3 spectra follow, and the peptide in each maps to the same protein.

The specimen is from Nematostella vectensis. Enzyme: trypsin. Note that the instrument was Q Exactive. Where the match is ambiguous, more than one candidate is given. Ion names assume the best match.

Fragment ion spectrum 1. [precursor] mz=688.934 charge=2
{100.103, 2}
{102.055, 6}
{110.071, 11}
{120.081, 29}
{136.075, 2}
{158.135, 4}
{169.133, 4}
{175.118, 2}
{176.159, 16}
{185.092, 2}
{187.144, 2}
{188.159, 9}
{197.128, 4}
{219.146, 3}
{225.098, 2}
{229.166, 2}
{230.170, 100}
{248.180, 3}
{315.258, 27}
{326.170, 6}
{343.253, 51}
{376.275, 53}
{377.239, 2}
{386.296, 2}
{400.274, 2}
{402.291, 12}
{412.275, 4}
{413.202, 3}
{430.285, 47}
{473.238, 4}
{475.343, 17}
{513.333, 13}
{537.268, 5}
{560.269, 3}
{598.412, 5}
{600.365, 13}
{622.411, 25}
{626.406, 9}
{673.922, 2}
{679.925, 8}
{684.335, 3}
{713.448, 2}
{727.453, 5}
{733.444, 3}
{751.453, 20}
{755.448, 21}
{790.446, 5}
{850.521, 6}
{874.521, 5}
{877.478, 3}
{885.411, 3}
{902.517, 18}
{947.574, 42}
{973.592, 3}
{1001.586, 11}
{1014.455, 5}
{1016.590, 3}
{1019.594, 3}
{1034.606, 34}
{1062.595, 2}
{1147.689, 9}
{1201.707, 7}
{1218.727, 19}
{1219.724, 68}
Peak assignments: 376.275: y1 +K[+229.1629], 475.343: y2 +V, 622.411: y3 +F, 751.453: y4 +E, 850.521: y5 +V, 947.574: y6 +P, 1034.606: y7 +S, 343.253: b1 +[+229.1629]-L, 430.285: b2 +S, 626.406: b4 +PV, 755.448: b5 +E, 902.517: b6 +F, 1001.586: b7 +V, 733.444: y4-H2O, 1016.590: y7-H2O, 412.275: b2-H2O, 315.258: a1, 402.291: a2, 598.412: a4, 727.453: a5, 874.521: a6, 973.592: a7, 679.925: precursor-H2O^2, 169.133: internal PV-CO, 185.092: internal SP, 197.128: internal PV, 326.170: internal PVE, 413.202: internal SPVE, 473.238: internal PVEF, 102.055: E immonium, 120.081: F immonium, 230.170: intact tag
First choice: [+229.1629]-LSPVEFVK[+229.1629] (99%)

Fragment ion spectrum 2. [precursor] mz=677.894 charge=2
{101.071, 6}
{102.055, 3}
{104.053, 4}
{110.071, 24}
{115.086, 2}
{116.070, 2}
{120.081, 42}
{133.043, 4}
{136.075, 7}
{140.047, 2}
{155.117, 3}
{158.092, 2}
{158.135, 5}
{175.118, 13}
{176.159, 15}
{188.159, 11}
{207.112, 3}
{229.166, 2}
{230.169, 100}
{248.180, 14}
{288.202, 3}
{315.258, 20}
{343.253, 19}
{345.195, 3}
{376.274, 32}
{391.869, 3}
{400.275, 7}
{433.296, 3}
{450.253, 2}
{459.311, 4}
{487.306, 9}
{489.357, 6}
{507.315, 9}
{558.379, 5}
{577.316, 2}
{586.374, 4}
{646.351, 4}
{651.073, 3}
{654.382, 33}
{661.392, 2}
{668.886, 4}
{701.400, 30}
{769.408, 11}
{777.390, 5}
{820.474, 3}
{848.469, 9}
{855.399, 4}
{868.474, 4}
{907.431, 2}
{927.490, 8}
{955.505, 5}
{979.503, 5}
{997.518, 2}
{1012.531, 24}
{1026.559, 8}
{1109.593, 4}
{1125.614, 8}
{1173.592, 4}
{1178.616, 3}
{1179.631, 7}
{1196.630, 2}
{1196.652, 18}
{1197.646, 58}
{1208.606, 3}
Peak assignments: 376.274: y1 +K[+229.1629], 507.315: y2 +M, 654.382: y3 +F, 769.408: y4 +D, 868.474: y5 +V, 955.505: y6 +S, 1012.531: y7 +G, 343.253: b1 +[+229.1629]-I, 400.275: b2 +G, 487.306: b3 +S, 586.374: b4 +V, 701.400: b5 +D, 848.469: b6 +F, 979.503: b7 +M, 315.258: a1, 459.311: a3, 558.379: a4, 820.474: a6, 668.886: precursor-H2O^2, 104.053: M immonium, 120.081: F immonium, 230.169: intact tag
First choice: [+229.1629]-IGSVDFMK[+229.1629] (99%)

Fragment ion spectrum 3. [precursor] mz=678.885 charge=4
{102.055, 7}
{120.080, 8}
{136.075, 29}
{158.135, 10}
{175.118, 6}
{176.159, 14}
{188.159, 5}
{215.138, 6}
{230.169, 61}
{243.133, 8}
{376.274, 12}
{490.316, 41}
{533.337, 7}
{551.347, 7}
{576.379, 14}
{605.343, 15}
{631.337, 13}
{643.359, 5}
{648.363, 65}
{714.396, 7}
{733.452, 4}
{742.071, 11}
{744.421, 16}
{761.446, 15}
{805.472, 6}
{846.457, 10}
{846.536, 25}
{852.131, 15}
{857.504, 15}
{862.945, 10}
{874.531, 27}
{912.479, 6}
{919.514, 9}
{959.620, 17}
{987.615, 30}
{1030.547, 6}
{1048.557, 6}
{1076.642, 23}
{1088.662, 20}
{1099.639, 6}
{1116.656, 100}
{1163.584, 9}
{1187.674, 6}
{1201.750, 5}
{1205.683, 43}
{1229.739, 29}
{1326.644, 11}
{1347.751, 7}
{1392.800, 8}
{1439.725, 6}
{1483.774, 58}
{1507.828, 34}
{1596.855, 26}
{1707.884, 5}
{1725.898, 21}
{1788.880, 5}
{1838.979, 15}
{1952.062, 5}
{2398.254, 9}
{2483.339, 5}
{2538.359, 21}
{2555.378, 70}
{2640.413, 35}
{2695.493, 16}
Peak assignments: 376.274: y1 +K[+229.1629], 490.316: y2 +N, 605.343: y3 +D, 1076.642: y5 +NK[+229.1629], 1205.683: y6 +E, 1483.774: y8 +YD, 1596.855: y9 +I, 1725.898: y10 +E, 1838.979: y11 +L, 1952.062: y12 +I, 533.337: b2 +[+229.1629]-FR, 648.363: b3 +D, 761.446: b4 +I, 874.531: b5 +I, 987.615: b6 +L, 1116.656: b7 +E, 1229.739: b8 +I, 1392.800: b9 +Y, 1507.828: b10 +D, 1187.674: y6-H2O, 1707.884: y10-H2O, 631.337: b3-NH3, 744.421: b4-NH3, 857.504: b5-NH3, 1099.639: b7-NH3, 733.452: a4, 846.536: a5, 959.620: a6, 1088.662: a7, 1201.750: a8, 215.138: internal LE-CO, 243.133: internal LE, 102.055: E immonium, 120.080: F immonium, 136.075: Y immonium, 230.169: intact tag
First choice: [+229.1629]-FRDIILEIYDENK[+229.1629]DNK[+229.1629] (99%)

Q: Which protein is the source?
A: EF-hand domain-containing protein (NEMVEDRAFT_v1g240187, A7RRJ7).

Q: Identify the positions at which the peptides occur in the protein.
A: LSPVEFVK (8-15), IGSVDFMK (99-106), FRDIILEIYDENKDNK (239-254).

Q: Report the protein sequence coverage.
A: Covered: 32 of 268 residues = 12%.